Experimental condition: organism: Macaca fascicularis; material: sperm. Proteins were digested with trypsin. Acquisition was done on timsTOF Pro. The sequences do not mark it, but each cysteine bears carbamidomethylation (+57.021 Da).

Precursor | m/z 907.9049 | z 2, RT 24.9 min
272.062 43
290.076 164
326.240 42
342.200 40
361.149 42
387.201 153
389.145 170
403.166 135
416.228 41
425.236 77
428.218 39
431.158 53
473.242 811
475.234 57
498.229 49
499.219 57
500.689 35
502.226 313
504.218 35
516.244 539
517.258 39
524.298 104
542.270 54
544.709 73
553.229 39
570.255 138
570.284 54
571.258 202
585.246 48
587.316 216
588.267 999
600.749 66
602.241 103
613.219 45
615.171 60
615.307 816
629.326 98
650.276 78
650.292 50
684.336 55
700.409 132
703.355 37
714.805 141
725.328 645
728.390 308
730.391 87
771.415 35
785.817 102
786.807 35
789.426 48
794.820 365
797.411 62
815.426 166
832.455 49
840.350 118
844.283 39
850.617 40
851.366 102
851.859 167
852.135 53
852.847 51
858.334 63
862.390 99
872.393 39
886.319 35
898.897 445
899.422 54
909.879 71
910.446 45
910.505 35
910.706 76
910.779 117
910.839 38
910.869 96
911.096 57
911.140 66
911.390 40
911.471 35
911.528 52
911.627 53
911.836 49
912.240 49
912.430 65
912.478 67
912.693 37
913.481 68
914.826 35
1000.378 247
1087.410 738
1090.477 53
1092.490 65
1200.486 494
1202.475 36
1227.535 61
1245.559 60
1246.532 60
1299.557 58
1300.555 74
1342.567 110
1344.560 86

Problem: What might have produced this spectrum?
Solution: ILCEVLSCDHN[+0.9840]GGSPR 99%

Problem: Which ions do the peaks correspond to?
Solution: 473.242 y5; 588.267 y6; 725.328 y7; 840.350 y8; 1000.378 y9; 500.689 y9++; 1087.410 y10; 1200.486 y11; 600.749 y11++; 1299.557 y12; 650.292 y12++; 714.805 y13++; 794.820 y14++; 851.366 y15++; 387.201 b3; 516.244 b4; 615.307 b5; 728.390 b6; 815.426 b7; 1090.477 b9; 1227.535 b10; 1342.567 b11; 570.255 y6-H2O; 785.817 y14-H2O++; 498.229 b4-H2O; 797.411 b7-H2O; 587.316 a5; 898.897 prec-H2O++; 290.076 int CE; 342.200 int EVL; 361.149 int LSC; 389.145 int CEV; 502.226 int LCEV; 1300.555 y12 isotope

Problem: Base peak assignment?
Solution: m/z 588.267 is identified as y6, representing the last 6 residues (NGGSPR), charge 1+.

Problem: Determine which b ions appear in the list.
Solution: b3, b4, b5, b6, b7, b9, b10 and b11.